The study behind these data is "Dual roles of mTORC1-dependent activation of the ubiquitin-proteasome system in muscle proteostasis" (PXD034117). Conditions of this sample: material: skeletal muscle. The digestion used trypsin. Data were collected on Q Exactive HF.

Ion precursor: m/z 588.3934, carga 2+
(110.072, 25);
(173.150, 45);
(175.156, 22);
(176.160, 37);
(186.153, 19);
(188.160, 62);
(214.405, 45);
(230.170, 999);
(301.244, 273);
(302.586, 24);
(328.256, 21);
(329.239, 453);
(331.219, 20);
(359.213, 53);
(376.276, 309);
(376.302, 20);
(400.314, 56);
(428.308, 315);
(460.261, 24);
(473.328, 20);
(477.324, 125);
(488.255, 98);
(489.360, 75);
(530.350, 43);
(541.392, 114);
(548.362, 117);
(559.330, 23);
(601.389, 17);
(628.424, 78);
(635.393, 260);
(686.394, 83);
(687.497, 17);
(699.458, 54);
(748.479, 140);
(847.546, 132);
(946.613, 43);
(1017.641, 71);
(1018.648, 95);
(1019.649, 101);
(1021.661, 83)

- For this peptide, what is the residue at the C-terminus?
  K, lysine.

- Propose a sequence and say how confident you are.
  1) [TMT6plex]-VVISATK[TMT6plex] 99%

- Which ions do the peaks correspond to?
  {"230.170": "whole tag", "301.244": "a1", "329.239": "b1", "376.276": "y1", "400.314": "a2", "428.308": "b2", "477.324": "y2", "530.350": "y3-H2O", "541.392": "b3", "548.362": "y3", "628.424": "b4", "635.393": "y4", "699.458": "b5", "748.479": "y5", "847.546": "y6"}